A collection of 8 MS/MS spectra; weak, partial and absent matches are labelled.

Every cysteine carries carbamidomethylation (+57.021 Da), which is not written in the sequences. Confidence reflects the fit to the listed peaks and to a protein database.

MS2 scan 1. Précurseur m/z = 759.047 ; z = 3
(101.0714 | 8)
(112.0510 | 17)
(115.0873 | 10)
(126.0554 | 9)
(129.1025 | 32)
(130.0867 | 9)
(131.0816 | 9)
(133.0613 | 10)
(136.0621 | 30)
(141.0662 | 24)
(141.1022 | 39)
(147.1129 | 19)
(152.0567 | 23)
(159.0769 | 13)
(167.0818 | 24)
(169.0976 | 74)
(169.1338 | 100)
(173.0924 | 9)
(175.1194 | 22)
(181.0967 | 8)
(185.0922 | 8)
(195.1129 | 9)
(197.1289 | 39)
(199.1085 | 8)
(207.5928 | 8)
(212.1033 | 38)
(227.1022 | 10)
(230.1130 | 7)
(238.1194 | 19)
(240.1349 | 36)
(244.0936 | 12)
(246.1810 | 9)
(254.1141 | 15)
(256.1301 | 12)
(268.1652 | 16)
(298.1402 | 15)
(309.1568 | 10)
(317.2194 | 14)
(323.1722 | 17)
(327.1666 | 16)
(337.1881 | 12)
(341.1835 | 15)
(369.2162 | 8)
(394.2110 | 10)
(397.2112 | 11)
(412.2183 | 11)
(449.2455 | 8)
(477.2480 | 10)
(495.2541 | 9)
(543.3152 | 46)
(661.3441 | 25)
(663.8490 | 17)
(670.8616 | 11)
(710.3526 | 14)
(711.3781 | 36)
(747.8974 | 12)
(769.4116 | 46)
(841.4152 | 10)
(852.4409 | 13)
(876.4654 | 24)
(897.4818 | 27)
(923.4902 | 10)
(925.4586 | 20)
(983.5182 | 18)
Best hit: ASAPVPAATATTSKAT(+79.97)PEPEAVK [probable, 90%]
Peak labels: 147.1129: y1 | 246.1810: y2 | 317.2194: y3 | 543.3152: y5 | 769.4116: y7 | 841.4152: y16++ | 925.4586: y18++ | 159.0769: b2 | 230.1130: b3 | 327.1666: b4 | 129.1025: y1-H2O | 130.0867: y1-NH3 | 852.4409: y8-H3PO4 | 923.4902: y9-H3PO4 | 670.8616: y13-H3PO4++ | 876.4654: y18-H3PO4++ | 141.0662: b2-H2O | 212.1033: b3-H2O | 309.1568: b4-H2O | 131.0816: a2 | 238.1194: int. SAP-H2O | 240.1349: int. PAA | 256.1301: int. SAP | 268.1652: int. APV | 298.1402: int. PEA | 341.1835: int. PAAT | 397.2112: int. PEAV | 412.2183: int. PAATA

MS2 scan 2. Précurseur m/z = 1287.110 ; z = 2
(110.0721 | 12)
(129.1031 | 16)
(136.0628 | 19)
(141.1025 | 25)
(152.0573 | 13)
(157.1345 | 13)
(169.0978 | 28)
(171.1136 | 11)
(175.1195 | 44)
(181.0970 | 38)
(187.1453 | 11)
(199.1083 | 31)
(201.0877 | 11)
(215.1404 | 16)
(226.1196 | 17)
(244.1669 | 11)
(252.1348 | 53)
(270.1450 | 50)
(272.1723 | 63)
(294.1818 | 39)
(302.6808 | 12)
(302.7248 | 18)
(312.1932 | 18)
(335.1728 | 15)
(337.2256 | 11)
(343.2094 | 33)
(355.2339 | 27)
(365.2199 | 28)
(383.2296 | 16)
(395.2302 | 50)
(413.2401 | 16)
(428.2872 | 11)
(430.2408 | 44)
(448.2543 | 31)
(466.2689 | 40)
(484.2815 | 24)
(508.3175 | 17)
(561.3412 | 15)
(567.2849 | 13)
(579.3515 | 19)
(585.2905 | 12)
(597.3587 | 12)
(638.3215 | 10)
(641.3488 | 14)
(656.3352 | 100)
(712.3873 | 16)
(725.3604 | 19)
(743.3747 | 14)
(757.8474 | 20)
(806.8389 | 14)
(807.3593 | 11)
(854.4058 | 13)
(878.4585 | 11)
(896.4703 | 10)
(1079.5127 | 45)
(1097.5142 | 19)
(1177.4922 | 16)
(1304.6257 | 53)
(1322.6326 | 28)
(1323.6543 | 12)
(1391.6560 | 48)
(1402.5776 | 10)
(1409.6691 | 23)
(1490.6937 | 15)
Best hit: APTITIDTTAVSPQPQES(+79.97)PESAPR [confident, 99%]
Peak labels: 175.1195: y1 | 272.1723: y2 | 343.2094: y3 | 430.2408: y4 | 656.3352: y6 | 1177.4922: y10 | 169.0978: b2 | 270.1450: b3 | 383.2296: b4 | 484.2815: b5 | 597.3587: b6 | 712.3873: b7 | 638.3215: y6-H2O | 725.3604: y7-H3PO4 | 854.4058: y8-H3PO4 | 1079.5127: y10-H3PO4 | 1304.6257: y12-H3PO4 | 1391.6560: y13-H3PO4 | 252.1348: b3-H2O | 365.2199: b4-H2O | 466.2689: b5-H2O | 579.3515: b6-H2O | 896.4703: b9-H2O | 141.1025: a2 | 355.2339: a4 | 171.1136: int. AV | 181.0970: int. PT-H2O | 187.1453: int. TI-CO | 199.1083: int. PT | 215.1404: int. TI | 226.1196: int. PQ | 294.1818: int. PTI-H2O | 312.1932: int. PTI | 413.2401: int. PTIT | 641.3488: int. PTITID

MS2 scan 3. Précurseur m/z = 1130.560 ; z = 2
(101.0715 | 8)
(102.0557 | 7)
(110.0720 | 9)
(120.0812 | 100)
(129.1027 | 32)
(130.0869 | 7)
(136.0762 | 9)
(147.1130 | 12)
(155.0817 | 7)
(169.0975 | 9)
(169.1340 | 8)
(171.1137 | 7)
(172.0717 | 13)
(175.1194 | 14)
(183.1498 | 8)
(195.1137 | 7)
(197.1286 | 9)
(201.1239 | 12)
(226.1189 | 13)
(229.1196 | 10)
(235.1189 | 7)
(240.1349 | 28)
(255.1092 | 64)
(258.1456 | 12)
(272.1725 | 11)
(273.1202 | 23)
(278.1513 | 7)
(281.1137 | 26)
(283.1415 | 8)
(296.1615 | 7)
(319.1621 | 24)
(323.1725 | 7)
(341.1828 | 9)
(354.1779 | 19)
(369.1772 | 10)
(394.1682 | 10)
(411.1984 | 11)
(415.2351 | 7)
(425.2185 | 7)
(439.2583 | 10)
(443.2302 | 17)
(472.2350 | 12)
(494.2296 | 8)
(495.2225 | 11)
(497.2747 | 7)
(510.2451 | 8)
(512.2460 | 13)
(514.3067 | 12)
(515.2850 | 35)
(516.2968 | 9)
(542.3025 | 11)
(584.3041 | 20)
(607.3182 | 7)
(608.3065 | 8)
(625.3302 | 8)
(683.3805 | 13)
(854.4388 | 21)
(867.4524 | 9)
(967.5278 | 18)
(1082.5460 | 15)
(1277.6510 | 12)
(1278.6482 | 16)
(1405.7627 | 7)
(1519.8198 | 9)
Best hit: NGTVGTLGGPLLDLGNVS(+79.97)PVGDK [confident, 99%]
Peak labels: 147.1130: y1 | 319.1621: y3 | 515.2850: y5 | 172.0717: b2 | 273.1202: b3 | 854.4388: b10 | 967.5278: b11 | 129.1027: y1-H2O | 130.0869: y1-NH3 | 497.2747: y5-H2O | 584.3041: y6-H3PO4 | 683.3805: y7-H3PO4 | 1082.5460: y11-H3PO4 | 1405.7627: y14-H3PO4 | 1519.8198: y16-H3PO4 | 255.1092: b3-H2O | 354.1779: b4-H2O | 411.1984: b5-H2O | 512.2460: b6-H2O | 625.3302: b7-H2O | 240.1349: int. GTV-H2O | 258.1456: int. GTV | 369.1772: int. PVGD | 439.2583: int. PLLD | 516.2968: y5 13C

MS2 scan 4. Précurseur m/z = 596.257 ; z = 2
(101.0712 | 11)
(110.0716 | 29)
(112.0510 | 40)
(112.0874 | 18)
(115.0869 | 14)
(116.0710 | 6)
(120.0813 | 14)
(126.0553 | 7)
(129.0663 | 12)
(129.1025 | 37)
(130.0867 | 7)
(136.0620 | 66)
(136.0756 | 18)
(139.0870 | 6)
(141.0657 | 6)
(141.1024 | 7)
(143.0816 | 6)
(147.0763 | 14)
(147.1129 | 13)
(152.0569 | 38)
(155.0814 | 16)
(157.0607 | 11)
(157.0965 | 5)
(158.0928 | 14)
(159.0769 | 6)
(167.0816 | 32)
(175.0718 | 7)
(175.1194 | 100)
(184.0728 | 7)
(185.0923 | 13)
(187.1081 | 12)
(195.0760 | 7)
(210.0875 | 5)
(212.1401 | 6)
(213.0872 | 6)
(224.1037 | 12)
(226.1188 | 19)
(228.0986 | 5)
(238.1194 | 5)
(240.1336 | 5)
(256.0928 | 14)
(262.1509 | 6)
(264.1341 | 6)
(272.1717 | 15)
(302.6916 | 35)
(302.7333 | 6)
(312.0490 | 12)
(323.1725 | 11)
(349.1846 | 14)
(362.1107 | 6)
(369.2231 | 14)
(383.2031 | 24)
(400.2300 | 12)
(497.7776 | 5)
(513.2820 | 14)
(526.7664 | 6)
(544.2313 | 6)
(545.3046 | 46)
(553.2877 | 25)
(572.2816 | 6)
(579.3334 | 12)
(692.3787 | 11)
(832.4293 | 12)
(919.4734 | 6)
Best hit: SSSGT(+79.97)FPVSSR [likely, 75%]; alternatively SSS(+79.97)GTFPVSSR [unlikely, 20%]
Peak labels, taking the likeliest candidate: 175.1194: y1 | 262.1509: y2 | 349.1846: y3 | 545.3046: y5 | 692.3787: y6 | 175.0718: b2 | 158.0928: y1-NH3 | 832.4293: y8-H3PO4 | 919.4734: y9-H3PO4 | 544.2313: y10-NH3++ | 157.0607: b2-H2O | 147.0763: a2 | 112.0874: Imm-R-NH3 | 120.0813: Imm-F

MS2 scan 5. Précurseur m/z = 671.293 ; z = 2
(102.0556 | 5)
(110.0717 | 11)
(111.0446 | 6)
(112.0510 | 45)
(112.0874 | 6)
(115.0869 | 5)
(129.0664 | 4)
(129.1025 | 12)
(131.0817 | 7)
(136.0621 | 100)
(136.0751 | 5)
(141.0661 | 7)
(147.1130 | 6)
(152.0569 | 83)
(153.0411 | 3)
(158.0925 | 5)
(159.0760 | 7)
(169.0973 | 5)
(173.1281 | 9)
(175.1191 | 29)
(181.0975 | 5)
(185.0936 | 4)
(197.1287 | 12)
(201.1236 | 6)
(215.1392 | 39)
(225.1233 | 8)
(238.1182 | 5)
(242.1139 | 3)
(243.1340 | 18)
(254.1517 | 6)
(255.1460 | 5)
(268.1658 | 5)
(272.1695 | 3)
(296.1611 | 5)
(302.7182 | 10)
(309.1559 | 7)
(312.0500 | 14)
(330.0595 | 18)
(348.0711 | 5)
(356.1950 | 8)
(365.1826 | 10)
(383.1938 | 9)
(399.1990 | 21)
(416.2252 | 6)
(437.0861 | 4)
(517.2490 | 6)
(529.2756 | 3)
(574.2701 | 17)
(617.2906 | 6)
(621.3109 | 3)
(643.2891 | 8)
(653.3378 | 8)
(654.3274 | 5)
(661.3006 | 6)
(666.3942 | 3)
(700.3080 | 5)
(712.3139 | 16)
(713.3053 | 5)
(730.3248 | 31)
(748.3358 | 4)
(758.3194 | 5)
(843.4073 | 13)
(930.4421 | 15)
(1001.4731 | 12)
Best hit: ELASLS(+79.97)SGGGNNR [likely, 65%]; alternatively ELAS(+79.97)LSSGGGNNR [unlikely, 25%]; alternatively ELASLSS(+79.97)GGGNNR [unlikely, 5%]
Peak labels, taking the likeliest candidate: 175.1191: y1 | 517.2490: y5 | 574.2701: y6 | 661.3006: y7 | 243.1340: b2 | 158.0925: y1-NH3 | 643.2891: y7-H2O | 730.3248: y8-H3PO4 | 843.4073: y9-H3PO4 | 930.4421: y10-H3PO4 | 1001.4731: y11-H3PO4 | 225.1233: b2-H2O | 296.1611: b3-H2O | 383.1938: b4-H2O | 102.0556: a1 | 215.1392: a2 | 112.0874: Imm-R-NH3

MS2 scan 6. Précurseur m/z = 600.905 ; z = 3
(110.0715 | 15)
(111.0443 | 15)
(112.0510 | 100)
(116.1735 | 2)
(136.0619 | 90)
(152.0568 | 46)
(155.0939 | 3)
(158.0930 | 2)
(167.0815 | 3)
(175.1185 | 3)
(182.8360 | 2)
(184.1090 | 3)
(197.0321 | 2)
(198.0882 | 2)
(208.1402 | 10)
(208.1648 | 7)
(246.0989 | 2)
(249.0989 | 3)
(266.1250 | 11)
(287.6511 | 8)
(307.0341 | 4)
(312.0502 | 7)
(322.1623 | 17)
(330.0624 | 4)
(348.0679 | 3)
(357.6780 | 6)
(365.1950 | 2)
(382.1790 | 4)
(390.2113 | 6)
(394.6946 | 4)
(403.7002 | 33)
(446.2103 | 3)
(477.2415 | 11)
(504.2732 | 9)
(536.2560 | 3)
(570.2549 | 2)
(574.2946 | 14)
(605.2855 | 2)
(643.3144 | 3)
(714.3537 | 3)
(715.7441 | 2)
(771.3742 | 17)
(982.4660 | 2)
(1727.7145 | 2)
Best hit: HQVNGS(+79.97)ASAGAS(+79.97)PSGTGR [possible, 55%]; alternatively HQVNGSAS(+79.97)AGAS(+79.97)PSGTGR [possible, 40%]
Peak labels, taking the likeliest candidate: 175.1185: y1 | 390.2113: y4 | 477.2415: y5 | 574.2946: y6 | 287.6511: y6++ | 266.1250: b2 | 365.1950: b3 | 536.2560: b5 | 158.0930: y1-NH3 | 643.3144: y7-H3PO4 | 322.1623: y7-H3PO4++ | 714.3537: y8-H3PO4 | 357.6780: y8-H3PO4++ | 771.3742: y9-H3PO4 | 249.0989: b2-NH3 | 605.2855: b6-H3PO4 | 382.1790: b8-H3PO4++ | 446.2103: b10-H3PO4++ | 110.0715: Imm-H

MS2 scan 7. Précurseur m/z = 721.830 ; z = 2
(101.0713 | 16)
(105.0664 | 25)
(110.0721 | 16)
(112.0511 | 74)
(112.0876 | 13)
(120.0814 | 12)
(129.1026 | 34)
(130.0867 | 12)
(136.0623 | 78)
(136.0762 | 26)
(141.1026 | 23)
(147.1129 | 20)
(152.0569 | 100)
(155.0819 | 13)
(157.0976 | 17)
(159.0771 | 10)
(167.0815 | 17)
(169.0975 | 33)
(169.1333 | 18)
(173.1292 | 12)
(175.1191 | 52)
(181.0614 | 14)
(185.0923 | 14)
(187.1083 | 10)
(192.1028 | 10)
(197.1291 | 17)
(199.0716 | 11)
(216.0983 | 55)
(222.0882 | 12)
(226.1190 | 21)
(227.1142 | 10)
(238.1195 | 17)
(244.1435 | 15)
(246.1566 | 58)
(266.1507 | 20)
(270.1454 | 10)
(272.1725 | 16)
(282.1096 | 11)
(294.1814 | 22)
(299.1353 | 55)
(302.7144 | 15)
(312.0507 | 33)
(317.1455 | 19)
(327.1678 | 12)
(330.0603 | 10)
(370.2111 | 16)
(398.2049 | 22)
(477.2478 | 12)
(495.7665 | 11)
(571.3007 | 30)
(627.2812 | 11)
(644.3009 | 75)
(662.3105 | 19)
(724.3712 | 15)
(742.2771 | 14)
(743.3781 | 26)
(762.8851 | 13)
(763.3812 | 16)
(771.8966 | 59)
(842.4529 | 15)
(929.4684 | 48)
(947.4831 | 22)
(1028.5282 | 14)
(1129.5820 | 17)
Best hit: SQTVSVVPSSES(+79.97)R [likely, 70%]; alternatively SQTVSVVPS(+79.97)SESR [unlikely, 15%]; alternatively SQTVSVVPSS(+79.97)ESR [unlikely, 15%]
Peak labels, taking the likeliest candidate: 175.1191: y1 | 742.2771: y6 | 216.0983: b2 | 317.1455: b3 | 244.1435: y2-H3PO4 | 644.3009: y6-H3PO4 | 743.3781: y7-H3PO4 | 842.4529: y8-H3PO4 | 929.4684: y9-H3PO4 | 1028.5282: y10-H3PO4 | 1129.5820: y11-H3PO4 | 199.0716: b2-NH3 | 299.1353: b3-H2O | 398.2049: b4-H2O | 101.0713: Imm-Q | 112.0876: Imm-R-NH3

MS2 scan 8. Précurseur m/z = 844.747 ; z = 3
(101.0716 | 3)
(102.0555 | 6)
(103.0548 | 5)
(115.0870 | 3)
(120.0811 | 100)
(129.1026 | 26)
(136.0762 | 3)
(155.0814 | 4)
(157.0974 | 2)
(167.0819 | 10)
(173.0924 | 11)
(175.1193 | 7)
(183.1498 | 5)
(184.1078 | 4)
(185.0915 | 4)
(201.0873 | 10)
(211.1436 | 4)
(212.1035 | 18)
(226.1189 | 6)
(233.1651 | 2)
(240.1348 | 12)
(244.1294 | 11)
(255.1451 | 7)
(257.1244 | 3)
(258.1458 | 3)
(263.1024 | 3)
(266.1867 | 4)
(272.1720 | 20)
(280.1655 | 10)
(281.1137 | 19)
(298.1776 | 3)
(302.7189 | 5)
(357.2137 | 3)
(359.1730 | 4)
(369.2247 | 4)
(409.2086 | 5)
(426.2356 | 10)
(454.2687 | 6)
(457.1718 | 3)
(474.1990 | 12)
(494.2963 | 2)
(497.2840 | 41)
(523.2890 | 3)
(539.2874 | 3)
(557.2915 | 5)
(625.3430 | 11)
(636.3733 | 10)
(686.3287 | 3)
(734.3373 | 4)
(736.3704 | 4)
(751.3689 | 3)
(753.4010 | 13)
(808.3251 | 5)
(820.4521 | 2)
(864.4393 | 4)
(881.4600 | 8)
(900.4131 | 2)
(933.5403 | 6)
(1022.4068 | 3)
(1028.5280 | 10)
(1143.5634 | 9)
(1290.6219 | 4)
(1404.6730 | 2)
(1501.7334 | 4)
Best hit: KDS(+79.97)IPLPSLPNFDFQQQPQPR [probable, 95%]
Peak labels: 175.1193: y1 | 272.1720: y2 | 497.2840: y4 | 625.3430: y5 | 753.4010: y6 | 881.4600: y7 | 1028.5280: y8 | 1143.5634: y9 | 1290.6219: y10 | 1404.6730: y11 | 1501.7334: y12 | 751.3689: y12++ | 244.1294: b2 | 255.1451: y2-NH3 | 736.3704: y6-NH3 | 864.4393: y7-NH3 | 226.1189: b2-H2O | 426.2356: b4-H3PO4 | 523.2890: b5-H3PO4 | 636.3733: b6-H3PO4 | 820.4521: b8-H3PO4 | 933.5403: b9-H3PO4 | 157.0974: int. PS-CO | 167.0819: int. PS-H2O | 183.1498: int. IP-CO | 184.1078: int. PN-CO | 185.0915: int. PS | 211.1436: int. IP | 212.1035: int. PN | 257.1244: int. QQ | 263.1024: int. FD | 280.1655: int. LPS-H2O | 298.1776: int. LPS | 359.1730: int. PNF | 474.1990: int. PNFD | 101.0716: Imm-Q | 120.0811: Imm-F

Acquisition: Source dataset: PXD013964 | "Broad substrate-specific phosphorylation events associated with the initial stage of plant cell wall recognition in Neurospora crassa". Taxonomy: Neurospora crassa. Instrument | Q Exactive.